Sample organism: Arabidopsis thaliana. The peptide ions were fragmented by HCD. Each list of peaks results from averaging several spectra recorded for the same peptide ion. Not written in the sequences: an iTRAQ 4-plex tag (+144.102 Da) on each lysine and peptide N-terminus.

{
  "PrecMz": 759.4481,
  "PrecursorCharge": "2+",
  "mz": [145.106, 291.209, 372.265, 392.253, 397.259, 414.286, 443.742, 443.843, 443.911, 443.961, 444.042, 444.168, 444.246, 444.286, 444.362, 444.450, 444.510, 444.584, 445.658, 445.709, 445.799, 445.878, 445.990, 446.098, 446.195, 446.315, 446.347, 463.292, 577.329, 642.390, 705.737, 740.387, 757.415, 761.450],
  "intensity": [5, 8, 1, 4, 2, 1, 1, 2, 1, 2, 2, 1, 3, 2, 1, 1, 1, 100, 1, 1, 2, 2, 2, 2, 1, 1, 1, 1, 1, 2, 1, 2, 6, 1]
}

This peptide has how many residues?
Peptide length = 11 residues.

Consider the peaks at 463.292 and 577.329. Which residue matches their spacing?
The spacing comes out at 114.037. That corresponds to asparagine (N), residue mass 114.043.

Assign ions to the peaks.
145.106 (tag ion); 291.209 (y1); 392.253 (y2); 397.259 (b2-NH3); 414.286 (b2); 463.292 (y3); 577.329 (y4); 642.390 (b4); 740.387 (b5-NH3); 757.415 (b5); 761.450 (y6)

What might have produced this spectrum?
LRVEDALNATK (very high)

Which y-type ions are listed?
y1, y2, y3, y4 and y6.

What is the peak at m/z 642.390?
The ion b4 gives the peak at m/z 642.390; it corresponds to the first 4 residues (LRVE), charge 1+.